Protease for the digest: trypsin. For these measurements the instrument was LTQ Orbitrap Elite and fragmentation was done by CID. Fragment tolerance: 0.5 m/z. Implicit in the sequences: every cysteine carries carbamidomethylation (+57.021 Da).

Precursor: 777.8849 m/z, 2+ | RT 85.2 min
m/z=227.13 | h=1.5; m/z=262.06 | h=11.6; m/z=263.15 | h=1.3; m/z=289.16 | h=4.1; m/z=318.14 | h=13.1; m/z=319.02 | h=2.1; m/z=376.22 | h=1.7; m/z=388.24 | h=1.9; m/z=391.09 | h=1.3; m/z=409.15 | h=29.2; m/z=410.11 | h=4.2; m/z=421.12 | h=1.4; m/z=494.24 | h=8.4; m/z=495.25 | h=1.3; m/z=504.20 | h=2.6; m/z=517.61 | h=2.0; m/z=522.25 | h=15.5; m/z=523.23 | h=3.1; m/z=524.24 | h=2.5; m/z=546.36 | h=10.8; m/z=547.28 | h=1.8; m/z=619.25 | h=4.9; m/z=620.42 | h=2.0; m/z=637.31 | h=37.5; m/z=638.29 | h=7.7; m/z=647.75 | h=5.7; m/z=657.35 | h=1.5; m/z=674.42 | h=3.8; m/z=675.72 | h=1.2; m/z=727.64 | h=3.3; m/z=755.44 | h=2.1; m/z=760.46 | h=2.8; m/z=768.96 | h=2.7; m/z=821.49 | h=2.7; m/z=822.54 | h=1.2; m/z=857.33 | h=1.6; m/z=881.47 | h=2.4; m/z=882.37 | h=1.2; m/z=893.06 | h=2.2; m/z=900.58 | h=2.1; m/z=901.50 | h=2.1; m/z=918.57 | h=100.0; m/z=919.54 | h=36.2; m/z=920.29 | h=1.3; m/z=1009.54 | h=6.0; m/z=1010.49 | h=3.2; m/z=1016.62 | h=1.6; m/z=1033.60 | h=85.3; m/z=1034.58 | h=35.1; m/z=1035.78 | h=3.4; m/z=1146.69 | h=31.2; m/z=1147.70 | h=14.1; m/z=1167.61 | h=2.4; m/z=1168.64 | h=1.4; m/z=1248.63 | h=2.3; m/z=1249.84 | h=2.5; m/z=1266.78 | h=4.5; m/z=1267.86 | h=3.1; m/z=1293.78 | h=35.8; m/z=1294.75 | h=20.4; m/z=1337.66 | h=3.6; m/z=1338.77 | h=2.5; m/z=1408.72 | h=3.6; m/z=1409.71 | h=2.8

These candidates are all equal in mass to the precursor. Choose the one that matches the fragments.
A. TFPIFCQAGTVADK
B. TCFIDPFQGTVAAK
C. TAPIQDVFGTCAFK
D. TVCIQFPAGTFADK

TCFIDPFQGTVAAK, candidate B. Tally of matched b and y ions: 4 for A, 22 for B, 3 for C and 5 for D.

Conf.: 0.99
Peak labels: b2 = 262.06, y3 = 289.16, b3 = 409.15, b3 13C = 410.11, a4 = 494.24, b4-H2O = 504.20, b4 = 522.25, b4 13C = 523.23, y6 = 546.36, y6 13C = 547.28, b5-H2O = 619.25, b5-H2O 13C = 620.42, b5 = 637.31, b5 13C = 638.29, y7 = 674.42, y13(2+) = 727.64, p-H2O(2+) = 768.96, y8 = 821.49, y8 13C = 822.54, b7 = 881.47, b7 13C = 882.37, y9-H2O = 900.58, y9 = 918.57, y9 13C = 919.54, b8 = 1009.54, b8 13C = 1010.49, y10 = 1033.60, y10 13C = 1034.58, y11 = 1146.69, y11 13C = 1147.70, b10 = 1167.61, b10 13C = 1168.64, b11-H2O = 1248.63, y12 = 1293.78, y12 13C = 1294.75, b12 = 1337.66, b12 13C = 1338.77, b13 = 1408.72, b13 13C = 1409.71